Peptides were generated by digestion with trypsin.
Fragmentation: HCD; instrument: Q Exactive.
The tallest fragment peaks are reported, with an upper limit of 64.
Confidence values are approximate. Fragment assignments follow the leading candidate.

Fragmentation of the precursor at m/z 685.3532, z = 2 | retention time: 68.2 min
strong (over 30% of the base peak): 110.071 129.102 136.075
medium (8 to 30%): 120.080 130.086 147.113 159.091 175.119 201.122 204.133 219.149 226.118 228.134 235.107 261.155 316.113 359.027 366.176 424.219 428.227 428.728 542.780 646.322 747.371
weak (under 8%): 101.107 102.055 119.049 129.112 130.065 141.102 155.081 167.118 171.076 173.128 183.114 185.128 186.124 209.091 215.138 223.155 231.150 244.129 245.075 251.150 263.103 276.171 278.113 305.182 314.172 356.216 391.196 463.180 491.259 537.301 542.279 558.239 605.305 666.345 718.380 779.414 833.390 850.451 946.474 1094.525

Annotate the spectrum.
147.113 = y(1) +K; 261.155 = y(2) +N; 424.219 = y(3) +Y; 537.301 = y(4) +L; 666.345 = y(5) +E; 850.451 = y(7) +AI; 1094.525 = y(9) +DE; 276.171 = b(2) +KF; 391.196 = b(3) +D; 833.390 = b(7); 946.474 = b(8) +L; 129.102 = y(1)-H2O; 130.086 = y(1)-NH3; 244.129 = y(2)-NH3; 101.107 = a(1); 314.172 = int(EAI); 316.113 = int(DEA); 356.216 = int(IEL); 463.180 = int(FDEA); 102.055 = imm E; 120.080 = imm F; 136.075 = imm Y

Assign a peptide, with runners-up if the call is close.
1. KFDEAIELYNK	very strong

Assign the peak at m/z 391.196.
The peak at m/z 391.196 belongs to b(3), i.e. the first 3 residues (KFD), charge 1+.

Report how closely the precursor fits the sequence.
m/z calculated: 685.3535. Resulting error: -0.5 ppm.